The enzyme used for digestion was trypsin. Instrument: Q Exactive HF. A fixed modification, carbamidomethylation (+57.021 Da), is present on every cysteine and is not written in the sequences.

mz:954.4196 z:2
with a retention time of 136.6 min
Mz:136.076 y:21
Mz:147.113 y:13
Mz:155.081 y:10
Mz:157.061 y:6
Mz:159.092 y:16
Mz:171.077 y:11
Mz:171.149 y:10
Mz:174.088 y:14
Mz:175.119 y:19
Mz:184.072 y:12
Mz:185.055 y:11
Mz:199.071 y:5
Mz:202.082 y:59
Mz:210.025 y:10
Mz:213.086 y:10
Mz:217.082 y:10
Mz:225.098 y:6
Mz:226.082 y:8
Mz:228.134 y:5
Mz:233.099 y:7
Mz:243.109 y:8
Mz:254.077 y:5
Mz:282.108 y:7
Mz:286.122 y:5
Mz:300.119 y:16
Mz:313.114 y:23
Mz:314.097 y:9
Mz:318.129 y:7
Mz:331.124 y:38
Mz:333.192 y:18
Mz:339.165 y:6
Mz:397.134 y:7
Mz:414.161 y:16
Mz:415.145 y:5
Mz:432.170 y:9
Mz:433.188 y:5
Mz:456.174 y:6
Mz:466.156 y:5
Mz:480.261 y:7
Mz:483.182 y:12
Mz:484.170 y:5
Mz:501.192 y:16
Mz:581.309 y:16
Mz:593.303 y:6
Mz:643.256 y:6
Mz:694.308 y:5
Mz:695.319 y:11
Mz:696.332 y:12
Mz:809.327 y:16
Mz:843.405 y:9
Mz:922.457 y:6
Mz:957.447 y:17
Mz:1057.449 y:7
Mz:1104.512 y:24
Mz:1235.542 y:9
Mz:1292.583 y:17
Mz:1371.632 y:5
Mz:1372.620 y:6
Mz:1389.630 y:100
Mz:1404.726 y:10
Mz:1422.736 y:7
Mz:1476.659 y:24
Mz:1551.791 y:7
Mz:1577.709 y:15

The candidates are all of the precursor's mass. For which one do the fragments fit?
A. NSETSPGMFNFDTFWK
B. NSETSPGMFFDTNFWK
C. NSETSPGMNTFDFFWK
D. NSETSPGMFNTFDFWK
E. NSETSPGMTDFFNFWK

Best fit: A

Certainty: 0.99
Fragment assignments: 147.11 (y1), 155.08 (internal-PG), 159.09 (Imm-W), 174.09 (a2), 184.07 (b2-H2O), 185.06 (b2-NH3), 199.07 (internal-SE-H2O), 202.08 (b2), 217.08 (internal-SE), 286.12 (internal-PGM), 300.12 (internal-SET-H2O), 313.11 (b3-H2O), 314.10 (b3-NH3), 318.13 (internal-SET), 331.12 (b3), 333.19 (y2), 414.16 (b4-H2O), 415.15 (b4-NH3), 432.17 (b4), 433.19 (internal-PGMF), 480.26 (y3), 501.19 (b5-H2O), 581.31 (y4), 695.32 (y11++), 696.33 (y5), 843.41 (y6), 957.45 (y7), 1104.51 (y8), 1235.54 (y9), 1292.58 (y10), 1371.63 (y11-H2O), 1389.63 (y11), 1476.66 (y12), 1577.71 (y13)